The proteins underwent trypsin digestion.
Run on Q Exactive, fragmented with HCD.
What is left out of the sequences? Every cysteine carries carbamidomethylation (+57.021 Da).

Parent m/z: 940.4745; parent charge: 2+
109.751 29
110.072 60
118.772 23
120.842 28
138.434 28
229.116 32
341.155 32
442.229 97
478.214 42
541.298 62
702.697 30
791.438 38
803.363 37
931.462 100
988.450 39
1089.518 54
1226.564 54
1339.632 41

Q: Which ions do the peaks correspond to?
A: y3 +ANH 341.155 | y4 +H 478.214 | y9 988.450 | y10 +T 1089.518 | y11 +H 1226.564 | y12 +I 1339.632 | b2 +VE 229.116 | b4 +VN 442.229 | b5 +V 541.298 | b7 +IH 791.438 | parent-H2O^2 931.462 | imm. H 110.072

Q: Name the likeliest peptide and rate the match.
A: VEVNVIHTANPVEHANH
How sure: 0.99

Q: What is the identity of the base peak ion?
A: mz=931.462; ion=parent-H2O^2; description=the whole peptide after loss of water